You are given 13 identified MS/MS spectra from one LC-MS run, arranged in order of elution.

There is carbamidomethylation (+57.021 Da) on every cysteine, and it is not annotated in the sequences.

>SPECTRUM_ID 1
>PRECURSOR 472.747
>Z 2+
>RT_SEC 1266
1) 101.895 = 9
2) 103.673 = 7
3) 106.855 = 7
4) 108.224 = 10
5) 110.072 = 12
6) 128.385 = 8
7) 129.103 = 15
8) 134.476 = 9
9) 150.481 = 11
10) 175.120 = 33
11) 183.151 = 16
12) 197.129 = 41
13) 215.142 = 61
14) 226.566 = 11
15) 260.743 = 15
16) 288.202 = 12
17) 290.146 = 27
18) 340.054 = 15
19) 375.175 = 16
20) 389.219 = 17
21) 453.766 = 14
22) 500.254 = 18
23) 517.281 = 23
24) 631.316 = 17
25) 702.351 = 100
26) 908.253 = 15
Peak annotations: 702.351 = y6, 215.142 = a2, 175.120 = y1, 290.146 = y2, 517.281 = y4, 500.254 = y4-NH3, 389.219 = y3, 631.316 = y5
Sequences that fit:
  EIANQVDR (confidence 99%)
Modifications: none; Measured neutral mass: 943.479 Da; Stretches of unproven order: E1-I2

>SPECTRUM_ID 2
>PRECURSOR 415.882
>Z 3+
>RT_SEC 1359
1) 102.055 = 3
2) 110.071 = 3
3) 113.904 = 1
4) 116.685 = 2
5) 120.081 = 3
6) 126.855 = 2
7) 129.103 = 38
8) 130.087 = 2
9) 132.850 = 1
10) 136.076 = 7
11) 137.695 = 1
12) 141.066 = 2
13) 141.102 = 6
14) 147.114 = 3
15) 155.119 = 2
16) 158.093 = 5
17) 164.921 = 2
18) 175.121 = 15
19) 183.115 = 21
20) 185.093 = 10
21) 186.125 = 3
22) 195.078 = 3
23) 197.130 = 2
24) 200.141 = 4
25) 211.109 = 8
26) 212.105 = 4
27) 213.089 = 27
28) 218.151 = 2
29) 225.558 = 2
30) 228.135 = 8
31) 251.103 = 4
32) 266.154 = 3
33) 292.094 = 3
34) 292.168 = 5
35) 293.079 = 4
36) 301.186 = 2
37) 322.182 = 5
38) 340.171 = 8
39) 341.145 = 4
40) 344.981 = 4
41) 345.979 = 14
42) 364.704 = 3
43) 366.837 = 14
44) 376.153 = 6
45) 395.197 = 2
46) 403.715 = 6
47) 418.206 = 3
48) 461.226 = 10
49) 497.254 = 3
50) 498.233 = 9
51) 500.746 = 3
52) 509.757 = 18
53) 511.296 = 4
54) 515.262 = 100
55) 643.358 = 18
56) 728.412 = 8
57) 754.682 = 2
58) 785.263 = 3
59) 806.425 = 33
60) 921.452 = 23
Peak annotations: 515.262 = y4, 806.425 = y6, 213.089 = int(PD), 921.452 = y7, 643.358 = y5, 509.757 = y8²⁺, 175.121 = y1, 461.226 = y7²⁺, 185.093 = int(PD-CO), 498.233 = y4-NH3, 211.109 = b2-NH3, 228.135 = b2, 340.171 = y8³⁺, 136.076 = immonium Y, 376.153 = int(PDY), 403.715 = y6²⁺, 322.182 = y5²⁺, 292.168 = int(YK), 158.093 = y1-NH3, 200.141 = a2, 212.105 = int(NP), 418.206 = y3, 500.746 = y8-H2O²⁺, 497.254 = y4-H2O, 102.055 = immonium E, 395.197 = y6-NH3²⁺
Sequences that fit:
  INPDYKPNER (confidence 99%)
Modifications: none; Measured neutral mass: 1244.624 Da; Stretches of unproven order: I1-N2, N8-E9

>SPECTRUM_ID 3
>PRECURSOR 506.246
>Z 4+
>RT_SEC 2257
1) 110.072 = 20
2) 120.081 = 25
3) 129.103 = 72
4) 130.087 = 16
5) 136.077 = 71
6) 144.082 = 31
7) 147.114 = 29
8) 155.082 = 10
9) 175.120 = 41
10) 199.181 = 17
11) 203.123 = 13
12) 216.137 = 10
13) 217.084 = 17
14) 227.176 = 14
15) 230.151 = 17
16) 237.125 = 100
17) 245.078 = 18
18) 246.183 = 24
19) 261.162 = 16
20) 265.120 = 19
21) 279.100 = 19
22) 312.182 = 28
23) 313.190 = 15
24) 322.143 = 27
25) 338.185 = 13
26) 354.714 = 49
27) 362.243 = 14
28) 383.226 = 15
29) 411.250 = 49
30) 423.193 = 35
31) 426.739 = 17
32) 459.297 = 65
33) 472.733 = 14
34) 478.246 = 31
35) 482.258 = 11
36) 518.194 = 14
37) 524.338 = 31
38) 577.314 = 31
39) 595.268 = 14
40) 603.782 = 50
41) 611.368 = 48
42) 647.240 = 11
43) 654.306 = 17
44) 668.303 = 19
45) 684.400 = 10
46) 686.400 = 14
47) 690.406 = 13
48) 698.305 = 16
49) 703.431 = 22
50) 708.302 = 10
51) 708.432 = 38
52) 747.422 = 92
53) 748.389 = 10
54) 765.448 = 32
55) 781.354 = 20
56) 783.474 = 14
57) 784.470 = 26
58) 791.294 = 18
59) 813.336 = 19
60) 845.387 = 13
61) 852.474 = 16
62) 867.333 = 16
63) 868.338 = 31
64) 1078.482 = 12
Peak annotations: 129.103 = y1-H2O, 459.297 = y4, 603.782 = b10²⁺, 423.193 = b7²⁺, 147.114 = y1, 120.081 = immonium F, 110.072 = immonium H, 668.303 = b11²⁺, 230.151 = b2, 130.087 = y1-NH3, 595.268 = b10-NH3²⁺, 362.243 = y3, 472.733 = b8²⁺, 845.387 = b7
Sequences that fit:
  KTDESFHVFDENNPSKK (confidence 90%)
Modifications: none; Measured neutral mass: 2020.955 Da; Stretches of unproven order: K1-T2, D3-H7, F9-D10, S15-K16

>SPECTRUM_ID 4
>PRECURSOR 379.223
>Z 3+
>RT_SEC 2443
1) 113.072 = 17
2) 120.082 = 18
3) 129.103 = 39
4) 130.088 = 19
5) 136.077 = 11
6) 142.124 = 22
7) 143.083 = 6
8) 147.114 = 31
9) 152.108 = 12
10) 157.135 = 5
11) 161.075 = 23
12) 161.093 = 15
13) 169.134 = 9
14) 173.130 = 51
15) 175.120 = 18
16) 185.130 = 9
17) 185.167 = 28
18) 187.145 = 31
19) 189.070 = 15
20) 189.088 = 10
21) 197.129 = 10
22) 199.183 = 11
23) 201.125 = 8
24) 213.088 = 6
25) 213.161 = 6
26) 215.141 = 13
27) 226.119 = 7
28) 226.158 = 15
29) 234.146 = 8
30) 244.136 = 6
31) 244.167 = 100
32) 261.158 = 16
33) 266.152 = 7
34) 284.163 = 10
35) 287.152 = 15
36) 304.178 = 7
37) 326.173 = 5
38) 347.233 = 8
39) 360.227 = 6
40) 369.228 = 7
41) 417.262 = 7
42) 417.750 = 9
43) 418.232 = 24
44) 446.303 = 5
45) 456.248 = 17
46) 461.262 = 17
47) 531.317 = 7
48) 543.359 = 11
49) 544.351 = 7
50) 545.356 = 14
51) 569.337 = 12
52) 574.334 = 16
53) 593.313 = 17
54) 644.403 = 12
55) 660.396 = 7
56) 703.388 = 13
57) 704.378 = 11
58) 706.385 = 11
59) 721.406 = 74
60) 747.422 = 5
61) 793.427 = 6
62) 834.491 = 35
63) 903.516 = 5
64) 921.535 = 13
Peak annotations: 721.406 = y6, 129.103 = y1-H2O, 834.491 = y7, 147.114 = y1, 187.145 = a2, 418.232 = y4, 130.088 = y1-NH3, 120.082 = immonium F, 461.262 = y8²⁺, 574.334 = y5, 161.093 = y3²⁺, 215.141 = b2, 921.535 = y8, 703.388 = y6-H2O, 704.378 = y6-NH3, 197.129 = b2-H2O, 284.163 = b3-H2O, 417.750 = y7²⁺, 234.146 = y2, 417.262 = int(LFR), 903.516 = y8-H2O
Sequences that fit:
  LTSLFRPSSK (confidence 99%)
Modifications: none; Measured neutral mass: 1134.647 Da; Stretches of unproven order: L1-T2

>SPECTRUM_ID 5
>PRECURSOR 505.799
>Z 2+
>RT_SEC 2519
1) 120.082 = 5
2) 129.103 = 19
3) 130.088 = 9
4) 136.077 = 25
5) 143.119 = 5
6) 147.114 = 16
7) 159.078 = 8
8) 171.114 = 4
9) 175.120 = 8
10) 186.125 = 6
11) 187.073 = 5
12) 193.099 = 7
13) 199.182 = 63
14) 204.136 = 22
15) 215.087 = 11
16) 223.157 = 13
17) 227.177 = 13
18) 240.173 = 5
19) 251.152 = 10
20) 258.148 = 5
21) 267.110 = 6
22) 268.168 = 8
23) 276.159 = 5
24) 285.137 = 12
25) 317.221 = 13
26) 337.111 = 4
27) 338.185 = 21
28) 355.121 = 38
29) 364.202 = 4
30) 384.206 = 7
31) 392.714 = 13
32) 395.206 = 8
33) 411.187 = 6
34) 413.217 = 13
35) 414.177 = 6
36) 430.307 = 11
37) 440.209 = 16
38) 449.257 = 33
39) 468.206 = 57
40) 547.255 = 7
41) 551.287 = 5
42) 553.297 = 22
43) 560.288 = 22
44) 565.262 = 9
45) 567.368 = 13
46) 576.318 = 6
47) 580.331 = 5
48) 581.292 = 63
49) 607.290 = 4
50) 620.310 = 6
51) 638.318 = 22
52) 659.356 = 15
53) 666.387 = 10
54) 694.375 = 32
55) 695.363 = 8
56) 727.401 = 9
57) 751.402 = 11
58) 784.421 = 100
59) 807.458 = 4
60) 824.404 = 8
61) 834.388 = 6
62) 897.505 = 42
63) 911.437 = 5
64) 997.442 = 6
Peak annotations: 784.421 = y7, 581.292 = b5, 199.182 = a2, 468.206 = int(LGCH), 897.505 = y8, 355.121 = int(GCH), 449.257 = y8²⁺, 694.375 = b6, 204.136 = y2, 553.297 = a5, 129.103 = y1-H2O, 147.114 = y1, 227.177 = b2, 317.221 = y3, 567.368 = y5, 392.714 = y7²⁺, 223.157 = int(HI-CO), 430.307 = y4, 251.152 = int(HI), 130.088 = y1-NH3, 727.401 = y6, 186.125 = y2-H2O, 411.187 = int(CHI), 143.119 = int(LG-CO), 807.458 = b7, 364.202 = y6²⁺, 171.114 = int(LG)
Sequences that fit:
  ILGCHIIGK (confidence 99%)
Modifications: only the fixed ones; Measured neutral mass: 1009.583 Da; Stretches of unproven order: none

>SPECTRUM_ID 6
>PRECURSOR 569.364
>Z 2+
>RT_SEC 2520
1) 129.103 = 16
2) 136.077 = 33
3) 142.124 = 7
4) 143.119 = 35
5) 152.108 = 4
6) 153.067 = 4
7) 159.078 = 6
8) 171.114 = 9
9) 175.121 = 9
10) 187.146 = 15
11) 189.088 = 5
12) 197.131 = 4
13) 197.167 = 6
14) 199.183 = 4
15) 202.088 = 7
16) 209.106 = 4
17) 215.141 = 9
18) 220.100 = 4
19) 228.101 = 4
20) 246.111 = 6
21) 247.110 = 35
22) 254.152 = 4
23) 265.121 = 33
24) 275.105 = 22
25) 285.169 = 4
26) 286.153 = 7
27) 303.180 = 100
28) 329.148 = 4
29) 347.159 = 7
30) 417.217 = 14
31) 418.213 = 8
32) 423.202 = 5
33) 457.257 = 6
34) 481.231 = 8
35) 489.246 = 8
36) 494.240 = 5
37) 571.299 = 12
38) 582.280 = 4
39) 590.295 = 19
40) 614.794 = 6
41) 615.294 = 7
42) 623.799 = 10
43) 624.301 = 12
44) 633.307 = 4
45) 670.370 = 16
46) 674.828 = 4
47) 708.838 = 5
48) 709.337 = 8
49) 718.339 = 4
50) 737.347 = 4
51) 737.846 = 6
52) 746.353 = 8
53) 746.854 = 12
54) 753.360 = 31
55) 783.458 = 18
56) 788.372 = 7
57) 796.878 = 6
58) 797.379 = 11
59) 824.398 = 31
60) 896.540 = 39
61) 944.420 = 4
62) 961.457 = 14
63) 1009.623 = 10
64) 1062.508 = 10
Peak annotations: 896.540 = y8, 783.458 = y7, 670.370 = y6, 571.299 = y5, 1009.623 = y9, 175.121 = y1, 286.153 = y5²⁺, 457.257 = y4
Sequences that fit:
  KIILVNPANR (confidence 90%)
Modifications: none; Measured neutral mass: 1136.713 Da; Stretches of unproven order: P7-N9

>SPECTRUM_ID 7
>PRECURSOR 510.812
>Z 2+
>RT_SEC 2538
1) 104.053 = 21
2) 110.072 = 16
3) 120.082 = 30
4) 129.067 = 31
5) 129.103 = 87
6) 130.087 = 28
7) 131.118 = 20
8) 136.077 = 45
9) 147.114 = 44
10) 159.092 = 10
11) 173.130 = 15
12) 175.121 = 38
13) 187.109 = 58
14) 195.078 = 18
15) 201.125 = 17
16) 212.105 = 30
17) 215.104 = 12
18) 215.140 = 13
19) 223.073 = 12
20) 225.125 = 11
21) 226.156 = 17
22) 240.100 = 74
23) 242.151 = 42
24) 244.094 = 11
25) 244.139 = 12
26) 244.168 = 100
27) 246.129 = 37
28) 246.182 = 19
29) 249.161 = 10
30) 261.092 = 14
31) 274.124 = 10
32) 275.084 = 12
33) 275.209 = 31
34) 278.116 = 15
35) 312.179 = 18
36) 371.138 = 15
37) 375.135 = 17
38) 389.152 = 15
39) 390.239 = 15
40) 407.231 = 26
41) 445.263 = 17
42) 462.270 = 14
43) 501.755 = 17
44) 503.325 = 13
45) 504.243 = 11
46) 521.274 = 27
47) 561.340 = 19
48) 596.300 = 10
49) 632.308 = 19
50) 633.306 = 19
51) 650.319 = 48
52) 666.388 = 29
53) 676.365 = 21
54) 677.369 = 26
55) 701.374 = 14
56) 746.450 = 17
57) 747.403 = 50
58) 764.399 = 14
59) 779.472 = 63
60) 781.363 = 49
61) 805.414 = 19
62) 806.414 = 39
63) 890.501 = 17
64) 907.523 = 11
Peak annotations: 129.103 = y1-H2O, 779.472 = y6, 136.077 = immonium Y, 147.114 = y1, 242.151 = b2, 275.209 = y2, 666.388 = y5, 130.087 = y1-NH3, 890.501 = y7-NH3, 445.263 = y7-H2O²⁺, 390.239 = y3, 503.325 = y4, 225.125 = b2-NH3, 907.523 = y7
Sequences that fit:
  IQLYIDKK (confidence 99%)
Modifications: none; Measured neutral mass: 1019.609 Da; Stretches of unproven order: none

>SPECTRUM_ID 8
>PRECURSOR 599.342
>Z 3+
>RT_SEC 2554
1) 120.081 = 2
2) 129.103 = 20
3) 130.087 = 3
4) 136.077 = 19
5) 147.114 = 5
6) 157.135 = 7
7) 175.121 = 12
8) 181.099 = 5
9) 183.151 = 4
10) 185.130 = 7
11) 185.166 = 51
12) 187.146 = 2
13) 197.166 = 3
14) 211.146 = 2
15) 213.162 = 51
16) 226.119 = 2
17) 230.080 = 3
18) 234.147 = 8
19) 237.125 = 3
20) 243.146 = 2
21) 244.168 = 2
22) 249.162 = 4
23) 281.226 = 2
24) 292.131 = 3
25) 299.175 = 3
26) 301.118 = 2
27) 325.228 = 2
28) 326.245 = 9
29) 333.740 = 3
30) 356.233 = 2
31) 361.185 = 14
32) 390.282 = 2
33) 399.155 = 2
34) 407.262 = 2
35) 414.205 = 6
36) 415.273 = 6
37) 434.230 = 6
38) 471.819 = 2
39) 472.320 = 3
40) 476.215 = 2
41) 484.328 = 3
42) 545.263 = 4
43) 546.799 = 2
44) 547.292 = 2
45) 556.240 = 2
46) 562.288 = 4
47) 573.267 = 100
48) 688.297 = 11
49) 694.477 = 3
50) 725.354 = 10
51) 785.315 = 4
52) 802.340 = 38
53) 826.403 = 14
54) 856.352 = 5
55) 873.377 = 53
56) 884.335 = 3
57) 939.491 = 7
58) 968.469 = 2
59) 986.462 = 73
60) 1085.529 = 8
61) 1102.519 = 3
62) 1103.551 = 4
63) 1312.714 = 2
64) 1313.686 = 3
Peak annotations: 129.103 = y1-H2O, 136.077 = immonium Y, 826.403 = y7, 725.354 = y6, 1085.529 = y9-NH3, 234.147 = y2, 939.491 = y8, 434.230 = y4, 147.114 = y1, 562.288 = y5, 545.263 = y5-NH3, 484.328 = b4, 130.087 = y1-NH3, 356.233 = b3
Sequences that fit:
  KINKPIYLTYQAESK (confidence 90%)
Modifications: none; Measured neutral mass: 1795.004 Da; Stretches of unproven order: K1-N3, P5-Y7, A12-E13
Probably mixed in: IVLANDPDADR/2 at m/z 599.81, with 175.121 = y1, 213.162 = b2, 326.245 = b3, 361.185 = y3, 476.215 = y4, 573.267 = y5, 688.297 = y6, 802.340 = y7, 873.377 = y8, 986.462 = y9

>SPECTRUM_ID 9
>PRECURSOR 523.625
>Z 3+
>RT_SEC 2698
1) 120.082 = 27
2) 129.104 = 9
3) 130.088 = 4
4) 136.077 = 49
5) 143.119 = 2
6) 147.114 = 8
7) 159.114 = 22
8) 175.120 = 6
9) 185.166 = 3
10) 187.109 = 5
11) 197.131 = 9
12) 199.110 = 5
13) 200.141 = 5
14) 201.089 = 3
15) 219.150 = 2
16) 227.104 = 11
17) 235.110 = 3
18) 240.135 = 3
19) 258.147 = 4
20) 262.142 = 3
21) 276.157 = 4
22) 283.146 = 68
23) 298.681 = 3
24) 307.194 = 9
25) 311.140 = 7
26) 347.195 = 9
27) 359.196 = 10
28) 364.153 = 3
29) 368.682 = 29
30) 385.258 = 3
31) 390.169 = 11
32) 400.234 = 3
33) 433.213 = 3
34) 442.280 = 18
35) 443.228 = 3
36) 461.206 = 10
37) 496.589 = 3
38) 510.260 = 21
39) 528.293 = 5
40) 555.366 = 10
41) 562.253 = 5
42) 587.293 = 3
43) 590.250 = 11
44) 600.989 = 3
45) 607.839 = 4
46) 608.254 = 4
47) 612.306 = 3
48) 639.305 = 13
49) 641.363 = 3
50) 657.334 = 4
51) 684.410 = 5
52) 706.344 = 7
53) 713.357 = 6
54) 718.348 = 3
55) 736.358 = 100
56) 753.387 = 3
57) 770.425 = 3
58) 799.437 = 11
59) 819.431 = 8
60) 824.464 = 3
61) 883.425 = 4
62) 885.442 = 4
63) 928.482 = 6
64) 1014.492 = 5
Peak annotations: 442.280 = y4, 799.437 = y7, 555.366 = y5, 175.120 = y1, 928.482 = y8, 528.293 = b4, 1014.492 = b8, 684.410 = y6, 885.442 = b7, 443.228 = b7²⁺, 770.425 = b6, 385.258 = y3, 400.234 = b3
Sequences that fit:
  RKDQIEDEIGPLR (confidence 90%)
Modifications: none; Measured neutral mass: 1567.853 Da; Stretches of unproven order: R1-D3, P11-L12
Probably mixed in: YFPEYAEK/2 at m/z 523.75, with 147.114 = y1, 276.157 = y2, 311.140 = b2, 347.195 = y3, 510.260 = y4, 639.305 = y5, 736.358 = y6, 883.425 = y7

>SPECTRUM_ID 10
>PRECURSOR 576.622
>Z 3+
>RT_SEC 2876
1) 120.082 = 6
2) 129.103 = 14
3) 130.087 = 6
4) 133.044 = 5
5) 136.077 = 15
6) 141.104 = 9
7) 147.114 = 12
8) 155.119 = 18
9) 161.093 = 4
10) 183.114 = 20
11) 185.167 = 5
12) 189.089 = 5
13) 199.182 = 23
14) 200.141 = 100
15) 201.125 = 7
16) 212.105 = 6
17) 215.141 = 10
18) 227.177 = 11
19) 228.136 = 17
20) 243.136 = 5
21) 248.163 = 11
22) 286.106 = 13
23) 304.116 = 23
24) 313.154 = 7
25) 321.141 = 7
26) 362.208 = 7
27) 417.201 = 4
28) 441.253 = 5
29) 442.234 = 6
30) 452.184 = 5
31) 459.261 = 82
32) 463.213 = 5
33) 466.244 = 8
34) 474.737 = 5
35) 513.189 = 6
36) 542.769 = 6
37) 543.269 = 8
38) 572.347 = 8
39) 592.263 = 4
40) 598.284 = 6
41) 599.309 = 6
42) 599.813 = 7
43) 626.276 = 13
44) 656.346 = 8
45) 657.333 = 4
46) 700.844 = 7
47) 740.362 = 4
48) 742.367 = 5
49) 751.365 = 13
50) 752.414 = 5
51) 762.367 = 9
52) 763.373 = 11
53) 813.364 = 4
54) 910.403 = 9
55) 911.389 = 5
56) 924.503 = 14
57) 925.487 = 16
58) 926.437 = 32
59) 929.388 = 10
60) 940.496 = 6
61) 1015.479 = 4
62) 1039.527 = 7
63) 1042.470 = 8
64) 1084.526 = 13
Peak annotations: 200.141 = a2, 459.261 = y4, 304.116 = int(TSD), 228.136 = b2, 924.503 = y9, 129.103 = y1-H2O, 1084.526 = y10, 286.106 = int(TSD-H2O), 147.114 = y1, 248.163 = y2, 543.269 = y10²⁺ 13C, 572.347 = y5, 599.813 = y11²⁺ 13C, 313.154 = int(PNT), 362.208 = y3, 542.769 = y10²⁺, 599.309 = y11²⁺, 442.234 = y4-NH3, 130.087 = y1-NH3, 133.044 = immonium C(cam), 441.253 = y4-H2O, 417.201 = int(ITSD)
Sequences that fit:
  NITSDLCGGTHIPNTK (confidence 99%)
Modifications: only the fixed ones; Measured neutral mass: 1726.844 Da; Stretches of unproven order: N1-I2, T3-D5, G8-H11

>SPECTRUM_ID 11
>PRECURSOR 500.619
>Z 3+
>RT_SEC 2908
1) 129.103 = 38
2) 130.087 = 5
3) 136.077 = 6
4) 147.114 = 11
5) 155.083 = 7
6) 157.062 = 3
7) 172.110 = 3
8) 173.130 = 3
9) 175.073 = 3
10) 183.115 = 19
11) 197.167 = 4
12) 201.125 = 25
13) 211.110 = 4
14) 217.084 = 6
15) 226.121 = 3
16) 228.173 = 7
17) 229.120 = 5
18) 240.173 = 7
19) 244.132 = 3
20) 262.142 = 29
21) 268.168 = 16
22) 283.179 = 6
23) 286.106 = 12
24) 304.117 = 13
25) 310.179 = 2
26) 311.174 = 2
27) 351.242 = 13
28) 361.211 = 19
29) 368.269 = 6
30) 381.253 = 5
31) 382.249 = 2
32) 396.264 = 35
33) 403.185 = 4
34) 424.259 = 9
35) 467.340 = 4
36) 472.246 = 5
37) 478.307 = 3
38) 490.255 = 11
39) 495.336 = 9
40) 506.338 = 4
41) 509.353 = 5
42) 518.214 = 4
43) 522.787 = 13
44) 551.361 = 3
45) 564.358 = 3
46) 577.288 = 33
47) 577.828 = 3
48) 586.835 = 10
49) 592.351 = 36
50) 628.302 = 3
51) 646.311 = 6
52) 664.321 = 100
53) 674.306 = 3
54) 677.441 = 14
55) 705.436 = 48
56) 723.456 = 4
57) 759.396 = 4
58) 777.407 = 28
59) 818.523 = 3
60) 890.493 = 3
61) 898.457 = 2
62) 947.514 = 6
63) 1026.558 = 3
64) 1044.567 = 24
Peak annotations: 664.321 = y6, 705.436 = b7-H2O, 129.103 = y1-H2O, 592.351 = b6-H2O, 396.264 = int(KPGI), 577.288 = y5, 262.142 = y2, 777.407 = y7, 201.125 = a2, 1044.567 = y10, 361.211 = y3, 268.168 = b5-H2O²⁺, 304.117 = int(SSE), 522.787 = y10²⁺, 286.106 = int(SSE-H2O), 490.255 = y4, 147.114 = y1, 586.835 = y11²⁺, 228.173 = int(VK), 155.083 = int(PG), 217.084 = int(SE), 947.514 = y9, 646.311 = y6-H2O, 283.179 = int(KPG), 381.253 = int(PGIL), 472.246 = y4-H2O, 130.087 = y1-NH3, 229.120 = b2, 211.110 = b2-H2O, 403.185 = int(SSEV), 759.396 = y7-H2O, 818.523 = b8-H2O, 175.073 = int(SS), 244.132 = y2-H2O, 1026.558 = y10-H2O, 577.828 = y11-H2O²⁺, 890.493 = y8, 157.062 = int(SS-H2O), 310.179 = b3-H2O, 382.249 = int(VKPG)
Sequences that fit:
  EVVKPGILSSEVDK (confidence 99%)
Modifications: none; Measured neutral mass: 1498.835 Da; Stretches of unproven order: E1-V2

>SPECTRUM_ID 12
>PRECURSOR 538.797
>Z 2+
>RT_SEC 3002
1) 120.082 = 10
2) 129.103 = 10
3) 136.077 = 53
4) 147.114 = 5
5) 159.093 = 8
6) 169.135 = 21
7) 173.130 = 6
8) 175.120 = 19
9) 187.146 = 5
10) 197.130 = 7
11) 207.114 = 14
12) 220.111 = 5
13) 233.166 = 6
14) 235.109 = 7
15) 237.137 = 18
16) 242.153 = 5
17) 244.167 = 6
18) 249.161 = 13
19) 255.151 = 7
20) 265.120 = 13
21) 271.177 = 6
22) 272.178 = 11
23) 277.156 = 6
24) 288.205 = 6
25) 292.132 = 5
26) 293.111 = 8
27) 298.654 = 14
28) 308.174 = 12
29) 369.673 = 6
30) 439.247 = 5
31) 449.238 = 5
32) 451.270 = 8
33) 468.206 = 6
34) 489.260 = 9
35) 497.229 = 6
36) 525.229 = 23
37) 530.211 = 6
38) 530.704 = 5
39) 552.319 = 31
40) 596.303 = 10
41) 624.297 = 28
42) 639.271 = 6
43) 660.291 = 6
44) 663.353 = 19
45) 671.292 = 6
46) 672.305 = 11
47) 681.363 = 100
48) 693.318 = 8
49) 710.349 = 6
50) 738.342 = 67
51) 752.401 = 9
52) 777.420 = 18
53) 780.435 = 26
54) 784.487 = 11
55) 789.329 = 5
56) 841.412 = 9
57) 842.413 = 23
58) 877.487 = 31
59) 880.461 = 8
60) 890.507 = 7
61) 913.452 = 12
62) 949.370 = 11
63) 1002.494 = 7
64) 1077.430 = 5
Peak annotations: 777.420 = y8, 913.452 = b9-NH3, 272.178 = a2, 129.103 = y1-H2O, 159.093 = immonium W, 890.507 = y9, 449.238 = y4, 147.114 = y1
Sequences that fit:
  WLGGTLTNSK (confidence 90%)
Modifications: none; Measured neutral mass: 1075.579 Da; Stretches of unproven order: G3-L6, T7-S9

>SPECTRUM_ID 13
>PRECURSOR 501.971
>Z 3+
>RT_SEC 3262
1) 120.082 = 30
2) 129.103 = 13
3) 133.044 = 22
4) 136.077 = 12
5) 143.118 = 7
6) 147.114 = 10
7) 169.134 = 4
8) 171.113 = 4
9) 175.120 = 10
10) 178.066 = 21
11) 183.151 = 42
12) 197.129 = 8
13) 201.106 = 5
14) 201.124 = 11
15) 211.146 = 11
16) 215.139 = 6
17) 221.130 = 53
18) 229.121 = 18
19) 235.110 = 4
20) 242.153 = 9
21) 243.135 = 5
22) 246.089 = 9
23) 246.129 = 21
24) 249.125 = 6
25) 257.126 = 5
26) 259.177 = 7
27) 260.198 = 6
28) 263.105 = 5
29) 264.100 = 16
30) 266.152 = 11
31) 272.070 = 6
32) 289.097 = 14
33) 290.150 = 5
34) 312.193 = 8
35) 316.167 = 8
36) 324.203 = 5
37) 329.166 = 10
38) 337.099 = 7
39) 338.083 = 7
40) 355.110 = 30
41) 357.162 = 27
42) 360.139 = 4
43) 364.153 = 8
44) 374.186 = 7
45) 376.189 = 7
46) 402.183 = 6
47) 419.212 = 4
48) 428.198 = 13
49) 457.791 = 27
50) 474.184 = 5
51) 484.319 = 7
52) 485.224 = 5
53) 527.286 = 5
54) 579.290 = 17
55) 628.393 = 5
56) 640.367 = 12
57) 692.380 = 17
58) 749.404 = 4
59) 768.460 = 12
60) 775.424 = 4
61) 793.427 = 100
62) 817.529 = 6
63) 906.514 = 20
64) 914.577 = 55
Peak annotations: 914.577 = y8, 221.130 = a2, 120.082 = immonium F, 457.791 = y8²⁺, 129.103 = y1-H2O, 147.114 = y1, 364.153 = b3, 376.189 = int(FDL), 249.125 = b2, 817.529 = y7, 628.393 = y11²⁺, 527.286 = int(PSKDV)
Sequences that fit:
  TFDLIPSKDVLKK (confidence 90%)
Modifications: none; Measured neutral mass: 1502.891 Da; Stretches of unproven order: T1-F2, S7-K12

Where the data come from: Cleaved with trypsin. The instrument was Orbitrap Fusion Lumos, and the fragmentation method was HCD.